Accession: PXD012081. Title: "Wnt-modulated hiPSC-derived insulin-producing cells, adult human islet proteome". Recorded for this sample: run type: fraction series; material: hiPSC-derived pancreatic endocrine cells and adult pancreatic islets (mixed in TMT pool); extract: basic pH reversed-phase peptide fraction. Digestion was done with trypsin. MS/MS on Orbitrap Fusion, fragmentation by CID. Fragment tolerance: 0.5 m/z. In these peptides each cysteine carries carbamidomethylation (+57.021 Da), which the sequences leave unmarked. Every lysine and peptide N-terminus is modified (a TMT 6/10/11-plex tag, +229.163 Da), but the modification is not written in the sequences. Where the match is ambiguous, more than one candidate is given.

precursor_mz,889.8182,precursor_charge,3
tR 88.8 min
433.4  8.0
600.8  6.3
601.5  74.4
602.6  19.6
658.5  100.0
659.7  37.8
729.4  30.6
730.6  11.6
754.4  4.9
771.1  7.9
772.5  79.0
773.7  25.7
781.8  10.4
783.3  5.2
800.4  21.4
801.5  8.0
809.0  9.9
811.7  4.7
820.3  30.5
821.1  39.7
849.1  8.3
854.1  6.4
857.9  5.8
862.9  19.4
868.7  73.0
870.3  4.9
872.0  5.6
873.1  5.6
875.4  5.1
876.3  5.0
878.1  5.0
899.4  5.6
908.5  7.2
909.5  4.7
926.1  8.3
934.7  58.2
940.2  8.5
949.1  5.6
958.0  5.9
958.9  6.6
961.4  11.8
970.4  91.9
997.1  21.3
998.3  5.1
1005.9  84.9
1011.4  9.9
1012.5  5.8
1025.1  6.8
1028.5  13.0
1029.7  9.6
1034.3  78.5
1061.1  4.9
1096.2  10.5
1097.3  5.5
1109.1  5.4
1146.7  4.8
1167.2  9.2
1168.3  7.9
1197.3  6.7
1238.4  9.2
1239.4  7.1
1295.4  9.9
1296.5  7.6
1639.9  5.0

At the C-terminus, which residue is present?
K (lysine).

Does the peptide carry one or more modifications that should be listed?
Modifications to report: none.

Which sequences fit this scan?
VENSIPAAGETQNVEVAAGPAGK
Reliability: very strong, 99%

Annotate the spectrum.
y5 = 658.5 | b17++ = 970.4 | b18++ = 1005.9 | b5 = 772.5 | b19++ = 1034.3 | y4 = 601.5 | b16++ = 934.7 | y5 isotope = 659.7 | y6 = 729.4 | y7 or y14++ = 800.4 | y4 isotope = 602.6 | y9 = 1028.5 | b17-H2O++ or b17-NH3++ = 961.4 | y6 isotope = 730.6 | y2 = 433.4 | b13++ = 771.1 | b19-H2O++ = 1025.1 | y8 = 899.4 | b21-H2O++ = 1109.1 | b14 = 1639.9 | b5-H2O = 754.4 | b22++ = 1146.7

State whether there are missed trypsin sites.
No, none.

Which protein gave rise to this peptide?
Spliceosome associated factor 3, U4/U6 recycling protein (SART3, Q15020), residues 647 to 669.